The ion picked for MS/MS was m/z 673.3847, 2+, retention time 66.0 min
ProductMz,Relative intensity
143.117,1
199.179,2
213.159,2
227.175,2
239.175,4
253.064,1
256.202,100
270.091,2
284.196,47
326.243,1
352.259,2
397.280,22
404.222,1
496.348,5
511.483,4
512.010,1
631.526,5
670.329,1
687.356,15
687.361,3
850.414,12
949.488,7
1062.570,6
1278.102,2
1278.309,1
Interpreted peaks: 404.22 is y3 +TQR; 687.36 is y5 +PW; 850.41 is y6 +Y; 949.49 is y7 +V; 1062.57 is y8 +I; 284.20 is b2 +(+57.02)-LL; 397.28 is b3 +I; 496.35 is b4 +V; 670.33 is y5-NH3; 143.12 is a1; 256.20 is a2; 199.18 is LI-CO internal; 213.16 is IV internal; 227.18 is LI internal; 326.24 is LIV internal
Proposed peptides:
- (+57.02)-LLIVYPWTQR | 70%
- anything else | 30%
Neutral mass: 1344.755 Da

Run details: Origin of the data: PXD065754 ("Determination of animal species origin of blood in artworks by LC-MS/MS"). The sample: extract: tryptic peptide digest. The protease here was trypsin. Acquired on timsTOF HT.